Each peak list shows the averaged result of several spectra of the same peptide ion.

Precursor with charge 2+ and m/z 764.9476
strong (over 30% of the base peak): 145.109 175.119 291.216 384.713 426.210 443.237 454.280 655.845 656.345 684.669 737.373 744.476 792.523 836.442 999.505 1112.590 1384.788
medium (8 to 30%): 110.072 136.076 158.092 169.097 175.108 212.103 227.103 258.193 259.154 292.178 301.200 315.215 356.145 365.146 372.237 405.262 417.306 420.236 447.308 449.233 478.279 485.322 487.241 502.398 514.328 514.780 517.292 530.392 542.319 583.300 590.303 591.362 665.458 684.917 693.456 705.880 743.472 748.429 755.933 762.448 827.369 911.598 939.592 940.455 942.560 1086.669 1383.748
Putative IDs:
  (itraq4)-K(itraq4)IYVFFPNGR, very strong, 99%
Modifications: an iTRAQ 4-plex tag on the N-terminus and an iTRAQ 4-plex tag on K1; Formula: C69[13C]6H113N17[15N]2O15
Fragment annotation:
175.12 y1
443.24 y4
590.30 y5
737.37 y6
836.44 y7
999.51 y8
1112.59 y9
417.31 b1
530.39 b2
693.46 b3
792.52 b4
939.59 b5
1086.67 b6
158.09 y1-17
426.21 y4-17
502.40 a2
665.46 a3
911.60 a5
136.08 immonium Y
145.11 cleaved tag

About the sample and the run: Organism(s): Plasmodium falciparum. Fragmentation: HCD.